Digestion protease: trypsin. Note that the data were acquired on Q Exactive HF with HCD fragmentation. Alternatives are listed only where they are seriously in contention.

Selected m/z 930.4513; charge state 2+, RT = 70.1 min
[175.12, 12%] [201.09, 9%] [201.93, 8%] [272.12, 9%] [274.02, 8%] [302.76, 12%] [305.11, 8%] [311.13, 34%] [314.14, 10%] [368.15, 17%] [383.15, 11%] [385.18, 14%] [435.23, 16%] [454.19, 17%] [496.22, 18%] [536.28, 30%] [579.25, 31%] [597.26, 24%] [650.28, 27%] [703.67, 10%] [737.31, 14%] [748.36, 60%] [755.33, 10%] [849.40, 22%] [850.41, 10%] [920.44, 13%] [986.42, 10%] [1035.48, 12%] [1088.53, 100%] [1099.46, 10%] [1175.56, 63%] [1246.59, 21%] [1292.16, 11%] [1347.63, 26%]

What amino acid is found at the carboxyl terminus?
The residue is arginine (R).

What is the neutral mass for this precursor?
A neutral mass of 1858.888 Da follows from (m/z − 1.00728) × 2.

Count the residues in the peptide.
The peptide has 18 residues.

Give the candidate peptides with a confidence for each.
1. QAQGQTASPAATPDTPYR | almost certain

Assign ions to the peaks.
175.12 y1; 311.13 b3-17; 314.14 int. QGQ; 368.15 b4-17; 385.18 b4; 435.23 y3; 496.22 b5-17; 536.28 y4; 597.26 b6-17; 748.36 y6; 755.33 b8-17; 849.40 y7; 920.44 y8; 1088.53 y10; 1175.56 y11; 1246.59 y12; 1347.63 y13

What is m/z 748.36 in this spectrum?
Peak m/z 748.36 -> y6: the last 6 residues (PDTPYR), charge 1+.

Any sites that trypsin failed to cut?
No missed cleavages.